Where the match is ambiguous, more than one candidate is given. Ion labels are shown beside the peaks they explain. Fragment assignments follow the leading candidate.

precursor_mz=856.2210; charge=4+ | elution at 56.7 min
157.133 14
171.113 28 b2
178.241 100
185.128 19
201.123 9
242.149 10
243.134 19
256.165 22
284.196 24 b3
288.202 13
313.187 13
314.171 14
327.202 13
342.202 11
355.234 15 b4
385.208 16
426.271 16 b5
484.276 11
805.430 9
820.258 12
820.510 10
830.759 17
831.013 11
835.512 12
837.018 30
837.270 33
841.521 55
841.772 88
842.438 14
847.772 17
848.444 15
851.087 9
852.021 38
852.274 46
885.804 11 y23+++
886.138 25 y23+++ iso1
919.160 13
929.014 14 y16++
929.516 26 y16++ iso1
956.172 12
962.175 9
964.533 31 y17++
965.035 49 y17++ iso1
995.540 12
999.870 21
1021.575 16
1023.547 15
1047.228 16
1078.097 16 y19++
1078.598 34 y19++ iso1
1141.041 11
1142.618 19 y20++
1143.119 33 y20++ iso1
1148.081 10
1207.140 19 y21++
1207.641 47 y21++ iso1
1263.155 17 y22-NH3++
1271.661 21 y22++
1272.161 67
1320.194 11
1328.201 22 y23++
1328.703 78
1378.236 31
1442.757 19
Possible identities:
- VAIAALEVLEEENLAENADKLGIILRNELMK (prob. 90%)
Chemical formula: C150H257N39O49S | Share of listed intensity explained: 31% | Bond coverage: 11 of 30 | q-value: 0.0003 | From protein: Ornithine aminotransferase, mitochondrial (OAT, P04181) | Position in protein: 332-362 | Observed mass: 3420.855 Da

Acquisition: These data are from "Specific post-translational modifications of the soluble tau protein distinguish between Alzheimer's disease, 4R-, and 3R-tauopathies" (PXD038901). The sample was prepared from Homo sapiens. Recorded for this sample: material: post mortem brain cortex. The protein sample was treated with trypsin for digestion. Fragment spectra were generated by HCD and measured on Orbitrap Fusion Lumos.